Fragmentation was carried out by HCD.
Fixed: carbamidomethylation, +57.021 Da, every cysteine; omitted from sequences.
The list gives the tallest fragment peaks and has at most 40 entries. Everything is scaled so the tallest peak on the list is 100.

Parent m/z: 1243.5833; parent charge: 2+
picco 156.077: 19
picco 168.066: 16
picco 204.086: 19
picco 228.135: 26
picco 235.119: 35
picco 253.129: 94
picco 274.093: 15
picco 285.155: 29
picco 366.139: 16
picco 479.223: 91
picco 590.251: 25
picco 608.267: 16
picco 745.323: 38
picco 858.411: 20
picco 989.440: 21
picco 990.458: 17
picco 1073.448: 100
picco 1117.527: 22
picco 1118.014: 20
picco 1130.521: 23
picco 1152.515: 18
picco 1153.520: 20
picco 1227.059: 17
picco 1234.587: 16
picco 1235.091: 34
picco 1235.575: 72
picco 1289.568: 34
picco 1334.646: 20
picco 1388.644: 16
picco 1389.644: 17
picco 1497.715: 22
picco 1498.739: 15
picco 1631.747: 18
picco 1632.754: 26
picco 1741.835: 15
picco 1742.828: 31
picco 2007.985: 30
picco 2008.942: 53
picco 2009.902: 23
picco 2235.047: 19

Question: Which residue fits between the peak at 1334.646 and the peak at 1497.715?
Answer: Observed 163.069, residue mass 163.063, matched to tyrosine (Y).

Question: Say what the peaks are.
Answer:
m/z 156.077: y1
m/z 253.129: y2
m/z 479.223: y4
m/z 608.267: y5
m/z 745.323: y6
m/z 858.411: y7
m/z 989.440: y8
m/z 1152.515: y9
m/z 1289.568: y10
m/z 1388.644: y11
m/z 1631.747: y13
m/z 228.135: b2
m/z 285.155: b3
m/z 1334.646: b12
m/z 1497.715: b13
m/z 1741.835: b15
m/z 1117.527: b19 2+
m/z 235.119: y2-H2O
m/z 590.251: y5-H2O
m/z 1234.587: prec-H2O 2+
m/z 1235.091: prec-NH3 2+
m/z 1153.520: y9 isotope
m/z 1389.644: y11 isotope
m/z 1632.754: y13 isotope
m/z 1742.828: b15 isotope

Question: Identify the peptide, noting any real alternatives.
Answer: NLGVQQSQGWVHYMIHEPEPH
Est. probability: 99%